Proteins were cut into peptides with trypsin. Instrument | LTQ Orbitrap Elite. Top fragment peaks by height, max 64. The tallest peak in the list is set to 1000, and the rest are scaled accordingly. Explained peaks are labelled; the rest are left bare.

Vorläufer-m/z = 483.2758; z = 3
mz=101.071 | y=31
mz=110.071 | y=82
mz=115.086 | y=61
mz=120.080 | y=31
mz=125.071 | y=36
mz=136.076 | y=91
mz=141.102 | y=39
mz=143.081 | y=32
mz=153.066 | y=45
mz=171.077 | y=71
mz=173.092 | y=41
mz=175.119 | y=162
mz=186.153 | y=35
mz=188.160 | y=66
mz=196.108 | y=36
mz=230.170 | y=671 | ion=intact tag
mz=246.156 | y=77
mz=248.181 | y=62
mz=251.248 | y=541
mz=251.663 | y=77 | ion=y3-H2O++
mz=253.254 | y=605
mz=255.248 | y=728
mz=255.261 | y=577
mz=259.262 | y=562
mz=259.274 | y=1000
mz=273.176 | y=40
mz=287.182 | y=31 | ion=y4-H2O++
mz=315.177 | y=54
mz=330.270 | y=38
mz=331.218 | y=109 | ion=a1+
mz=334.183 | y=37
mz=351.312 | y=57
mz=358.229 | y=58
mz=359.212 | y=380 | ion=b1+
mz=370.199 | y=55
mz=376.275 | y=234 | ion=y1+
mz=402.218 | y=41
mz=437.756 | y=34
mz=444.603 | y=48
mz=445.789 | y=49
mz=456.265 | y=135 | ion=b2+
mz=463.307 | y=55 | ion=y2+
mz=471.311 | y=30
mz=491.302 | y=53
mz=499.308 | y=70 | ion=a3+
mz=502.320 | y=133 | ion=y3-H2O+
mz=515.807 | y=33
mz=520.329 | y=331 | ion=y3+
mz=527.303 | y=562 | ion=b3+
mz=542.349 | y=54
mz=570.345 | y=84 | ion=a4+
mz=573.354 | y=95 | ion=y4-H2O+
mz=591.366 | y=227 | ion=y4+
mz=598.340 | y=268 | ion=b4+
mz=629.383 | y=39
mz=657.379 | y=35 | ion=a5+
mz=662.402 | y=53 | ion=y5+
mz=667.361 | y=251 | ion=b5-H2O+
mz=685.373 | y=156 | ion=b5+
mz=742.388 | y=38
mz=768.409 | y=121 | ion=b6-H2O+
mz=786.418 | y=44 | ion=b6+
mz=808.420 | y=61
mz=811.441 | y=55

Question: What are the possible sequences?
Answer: (tmt)-EPAASTAAGSK(tmt)
Probability correct: 99%
Not ruled out: -

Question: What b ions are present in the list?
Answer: b1, b2, b3, b4, b5 and b6.

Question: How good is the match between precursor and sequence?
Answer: Theoretical m/z 483.2767; mass error -2.0 ppm.

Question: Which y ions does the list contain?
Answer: y1, y2, y3, y4 and y5.

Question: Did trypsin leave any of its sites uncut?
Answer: No site was missed.